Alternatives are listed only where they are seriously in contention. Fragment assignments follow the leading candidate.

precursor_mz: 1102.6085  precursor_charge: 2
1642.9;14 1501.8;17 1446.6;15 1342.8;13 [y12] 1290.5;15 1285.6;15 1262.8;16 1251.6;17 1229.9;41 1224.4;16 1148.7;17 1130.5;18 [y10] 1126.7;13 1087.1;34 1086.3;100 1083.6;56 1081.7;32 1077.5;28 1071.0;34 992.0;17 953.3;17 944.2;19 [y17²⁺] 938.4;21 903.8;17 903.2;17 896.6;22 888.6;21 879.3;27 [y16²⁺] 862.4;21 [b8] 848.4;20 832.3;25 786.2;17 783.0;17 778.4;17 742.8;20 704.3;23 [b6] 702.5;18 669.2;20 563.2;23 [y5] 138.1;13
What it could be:
1. GFLEKESAIVSRPLNPFTAK (90%)
Formula: C101H162N26O29; Theoretical neutral mass: 2203.2001 Da; Precursor mass error: +1.1 ppm; Share of listed intensity explained: 15%; Taxon: Homo sapiens; Measured neutral mass: 2203.202 Da

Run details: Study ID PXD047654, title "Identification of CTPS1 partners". The analysed material came from Homo sapiens. Proteolysis was carried out with trypsin. Measured on Orbitrap Fusion (HCD). MS2 resolution: low (0.5 m/z tolerance).